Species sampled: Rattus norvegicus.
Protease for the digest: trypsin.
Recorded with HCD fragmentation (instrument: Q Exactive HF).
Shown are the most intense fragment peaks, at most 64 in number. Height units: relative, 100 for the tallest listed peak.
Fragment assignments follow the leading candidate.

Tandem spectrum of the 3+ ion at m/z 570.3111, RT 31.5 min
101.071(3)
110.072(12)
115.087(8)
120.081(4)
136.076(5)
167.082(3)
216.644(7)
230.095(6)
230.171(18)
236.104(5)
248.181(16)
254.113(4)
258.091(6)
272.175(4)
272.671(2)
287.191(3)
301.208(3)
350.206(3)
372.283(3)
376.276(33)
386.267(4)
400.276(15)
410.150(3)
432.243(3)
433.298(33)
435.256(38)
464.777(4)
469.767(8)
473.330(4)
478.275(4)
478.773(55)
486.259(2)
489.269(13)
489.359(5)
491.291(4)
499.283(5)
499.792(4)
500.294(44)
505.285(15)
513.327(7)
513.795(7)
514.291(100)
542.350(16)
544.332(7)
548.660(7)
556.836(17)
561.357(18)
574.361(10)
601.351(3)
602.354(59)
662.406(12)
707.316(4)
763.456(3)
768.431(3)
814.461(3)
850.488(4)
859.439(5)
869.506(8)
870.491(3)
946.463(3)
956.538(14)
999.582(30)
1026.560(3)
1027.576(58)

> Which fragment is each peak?
602.354 (b4), 433.298 (y2), 376.276 (y1), 561.357 (y3), 230.171 (intact tag), 489.269 (b3), 662.406 (y4), 574.361 (a4), 544.332 (y3-NH3), 859.439 (b6), 850.488 (y6), 763.456 (y5), 946.463 (b7), 301.208 (b1), 101.071 (imm Q), 272.671 (y3-NH3(2+))

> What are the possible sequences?
- (+229.16)-AMGLPC(+57.02)STTQGK(+229.16) (high)